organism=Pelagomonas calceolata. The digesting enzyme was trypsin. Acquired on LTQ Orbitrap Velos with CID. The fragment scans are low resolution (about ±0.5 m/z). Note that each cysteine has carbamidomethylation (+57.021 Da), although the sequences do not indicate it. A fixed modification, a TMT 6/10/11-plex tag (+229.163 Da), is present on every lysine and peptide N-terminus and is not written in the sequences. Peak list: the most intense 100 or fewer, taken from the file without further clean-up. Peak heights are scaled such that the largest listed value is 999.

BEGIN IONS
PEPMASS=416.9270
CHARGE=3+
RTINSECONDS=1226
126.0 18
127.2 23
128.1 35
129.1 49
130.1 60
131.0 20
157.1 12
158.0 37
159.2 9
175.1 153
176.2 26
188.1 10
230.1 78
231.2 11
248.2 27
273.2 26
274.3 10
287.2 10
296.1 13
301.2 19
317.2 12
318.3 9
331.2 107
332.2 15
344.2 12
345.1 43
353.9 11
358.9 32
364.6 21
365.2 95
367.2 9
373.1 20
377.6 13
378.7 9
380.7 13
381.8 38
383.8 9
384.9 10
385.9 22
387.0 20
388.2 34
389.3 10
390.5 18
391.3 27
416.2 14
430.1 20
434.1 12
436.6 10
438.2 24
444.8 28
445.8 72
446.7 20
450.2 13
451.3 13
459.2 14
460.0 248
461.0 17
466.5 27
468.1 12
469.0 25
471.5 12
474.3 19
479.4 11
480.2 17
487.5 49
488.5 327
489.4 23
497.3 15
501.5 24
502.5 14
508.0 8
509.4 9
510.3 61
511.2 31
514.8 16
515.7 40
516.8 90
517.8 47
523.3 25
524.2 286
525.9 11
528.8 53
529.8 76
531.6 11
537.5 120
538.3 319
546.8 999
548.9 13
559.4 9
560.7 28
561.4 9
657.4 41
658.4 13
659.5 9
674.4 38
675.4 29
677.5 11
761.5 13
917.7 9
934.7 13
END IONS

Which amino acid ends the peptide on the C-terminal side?
R = arginine.

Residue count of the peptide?
A total of 7 residues.

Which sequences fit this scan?
TKTEGVR (prob. 0.90)

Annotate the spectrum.
y1 (175.1); b5(2+) (488.5); b6(2+) (538.3); y1-NH3 (158.0); y3 or b1 (331.2); y6(2+) or b4(2+) (460.0)

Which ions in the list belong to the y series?
y1.

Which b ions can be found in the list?
b5 and b6.

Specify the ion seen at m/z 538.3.
m/z: 538.3 | Ion: b6(2+) | Description: the first 6 residues (TKTEGV), charge 2+

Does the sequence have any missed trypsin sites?
No cut occurred after K2, so the count is 1.